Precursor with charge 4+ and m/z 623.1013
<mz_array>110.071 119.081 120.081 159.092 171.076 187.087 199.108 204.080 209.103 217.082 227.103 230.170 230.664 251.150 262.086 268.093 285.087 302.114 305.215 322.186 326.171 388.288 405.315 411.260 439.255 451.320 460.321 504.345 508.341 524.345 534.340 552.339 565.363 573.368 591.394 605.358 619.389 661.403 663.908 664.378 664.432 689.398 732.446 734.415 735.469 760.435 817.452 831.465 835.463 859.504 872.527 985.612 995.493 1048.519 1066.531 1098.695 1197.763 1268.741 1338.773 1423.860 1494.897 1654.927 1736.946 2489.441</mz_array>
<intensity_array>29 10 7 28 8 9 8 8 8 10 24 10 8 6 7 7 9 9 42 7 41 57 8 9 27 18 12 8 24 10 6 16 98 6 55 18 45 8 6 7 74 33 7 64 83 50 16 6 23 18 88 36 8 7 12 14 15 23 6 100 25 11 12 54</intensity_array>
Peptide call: K[TMTpro]WDTC[Carbamidomethyl]APEVILHAVGGK[TMTpro]
Est. probability: 85%
Other contenders: [TMTpro]-KWDTC[Carbamidomethyl]APEVILHAVGGK[TMTpro] 15%
Positional isomers that this scan does not fully resolve.
Mods: a TMTpro tag on K1, carbamidomethylation on C5 and a TMTpro tag on K17
Monoisotopic mass: 2488.3757 Da
Error: +0.1 ppm
Cleavages seen: 15 of 16
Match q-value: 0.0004
Protein: 3'(2'),5'-bisphosphate nucleotidase 1 (Bpnt1, Q9Z1N4)
Species: Rattus norvegicus
Assignments (top candidate): 1423.860 y11 | 565.363 y3 | 872.527 y6 | 735.469 y5 | 664.432 y4 | 734.415 b3 | 591.394 a2 | 619.389 b2 | 305.215 cleaved tag | 326.171 int. PEV | 985.612 y7 | 689.398 int. PEVILH | 110.071 imm H | 159.092 imm W | 439.255 int. PEVI | 1494.897 y12 | 508.341 y2 | 227.103 int. PE | 835.463 b4 | 451.320 y1 | 817.452 b4-H2O | 552.339 int. PEVIL | 1197.763 y9 | 1098.695 y8 | 1066.531 b6 | 1654.927 y13 | 217.082 int. DT | 302.114 int. WD | 405.315 a1 | 209.103 int. HA | 199.108 int. PE-CO | 995.493 b5 | 322.186 int. LHA | 1048.519 b6-H2O | 262.086 int. TC[Carbamidomethyl] | 251.150 int. LH | 663.908 y10++

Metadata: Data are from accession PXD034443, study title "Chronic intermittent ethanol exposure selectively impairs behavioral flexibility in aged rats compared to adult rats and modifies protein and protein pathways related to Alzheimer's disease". The sample originates from Rattus norvegicus. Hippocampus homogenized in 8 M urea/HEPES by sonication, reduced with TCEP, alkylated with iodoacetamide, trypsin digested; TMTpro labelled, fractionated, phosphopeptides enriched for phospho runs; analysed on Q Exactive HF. Experimental condition: material: hippocampus; time: young adult (8 weeks old at start); tmt mix: ethanol gavage and water gavage rats; fraction: 8. Digestion: trypsin. The spectra were recorded on Q Exactive HF.